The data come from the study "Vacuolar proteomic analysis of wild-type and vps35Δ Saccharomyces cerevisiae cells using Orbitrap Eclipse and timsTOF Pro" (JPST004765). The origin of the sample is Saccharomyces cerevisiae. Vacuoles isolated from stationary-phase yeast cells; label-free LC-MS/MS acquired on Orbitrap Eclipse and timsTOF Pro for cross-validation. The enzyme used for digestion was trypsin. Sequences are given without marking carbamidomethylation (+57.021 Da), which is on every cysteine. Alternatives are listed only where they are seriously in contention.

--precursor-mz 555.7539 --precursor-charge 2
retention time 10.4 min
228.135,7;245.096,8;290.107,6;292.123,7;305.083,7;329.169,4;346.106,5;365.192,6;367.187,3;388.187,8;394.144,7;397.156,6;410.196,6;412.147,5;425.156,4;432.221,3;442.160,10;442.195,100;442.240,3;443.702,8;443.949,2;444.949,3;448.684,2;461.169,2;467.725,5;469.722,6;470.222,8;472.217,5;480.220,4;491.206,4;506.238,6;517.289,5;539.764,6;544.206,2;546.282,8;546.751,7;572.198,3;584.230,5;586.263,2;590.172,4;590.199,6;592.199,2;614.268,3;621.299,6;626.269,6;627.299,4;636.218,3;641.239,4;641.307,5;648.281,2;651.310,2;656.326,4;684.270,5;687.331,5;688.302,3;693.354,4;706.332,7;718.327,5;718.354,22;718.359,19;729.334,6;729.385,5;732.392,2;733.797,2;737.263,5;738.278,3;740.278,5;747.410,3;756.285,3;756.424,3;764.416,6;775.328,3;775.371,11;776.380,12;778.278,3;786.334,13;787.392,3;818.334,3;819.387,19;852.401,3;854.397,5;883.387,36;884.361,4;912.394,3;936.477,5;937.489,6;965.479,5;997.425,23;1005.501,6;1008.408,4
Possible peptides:
1. LNPM(ox)ESEFK - 0.80
2. something unlisted - 0.20
Measured neutral mass: 1109.493 Da
Fragment matches: 786.334 (y6), 883.387 (y7), 442.195 (y7^2+), 997.425 (y8), 228.135 (b2), 472.217 (b4), 688.302 (b6), 621.299 (y5-18), 819.387 (y7-64), 410.196 (y7-64^2+), 584.230 (b5-17), 546.751 (parent-18^2+), 461.169 (int(PM(ox)ES))